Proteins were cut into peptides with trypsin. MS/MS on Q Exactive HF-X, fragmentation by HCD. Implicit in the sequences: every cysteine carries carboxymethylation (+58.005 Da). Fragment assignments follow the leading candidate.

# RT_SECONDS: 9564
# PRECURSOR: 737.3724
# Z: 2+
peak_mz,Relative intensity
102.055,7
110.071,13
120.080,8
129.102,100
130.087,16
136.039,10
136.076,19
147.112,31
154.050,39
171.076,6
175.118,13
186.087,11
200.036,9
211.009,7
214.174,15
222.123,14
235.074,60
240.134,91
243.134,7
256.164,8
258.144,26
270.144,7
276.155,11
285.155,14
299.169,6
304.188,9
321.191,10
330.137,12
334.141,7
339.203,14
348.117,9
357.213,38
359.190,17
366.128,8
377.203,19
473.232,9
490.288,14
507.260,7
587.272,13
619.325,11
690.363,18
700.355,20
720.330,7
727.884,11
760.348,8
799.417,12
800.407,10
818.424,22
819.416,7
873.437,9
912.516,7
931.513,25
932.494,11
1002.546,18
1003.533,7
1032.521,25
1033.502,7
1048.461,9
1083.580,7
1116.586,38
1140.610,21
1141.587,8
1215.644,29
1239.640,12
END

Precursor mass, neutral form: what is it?
Computed: 1472.730 Da. Method: (m/z − 1.00728) × 2.

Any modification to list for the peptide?
Yes, it carries oxidation on M2.

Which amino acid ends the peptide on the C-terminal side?
Lysine, K.

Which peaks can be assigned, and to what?
y1-H2O at 129.102, y1-NH3 at 130.087, y1 at 147.112, b2-CH4SO at 171.076, b2 at 235.074, b3-CH4SO at 270.144, internal GNL at 285.155, b3 at 334.141, y3 at 359.190, y4 at 473.232, y5 at 587.272, y6 at 700.355, y7 at 799.417, y8 at 912.516, y10 at 1083.580, y11 at 1140.610, y12 at 1239.640

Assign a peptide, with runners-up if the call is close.
SM(+15.99)VGGNLVINNPDK
ID confidence: 99%
Competing matches: none

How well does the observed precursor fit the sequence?
Against the calculated m/z of 737.3719, the error is +0.6 ppm.

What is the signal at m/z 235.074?
The ion observed at m/z 235.074 is b2. It represents the first 2 residues (SM), charge 1+.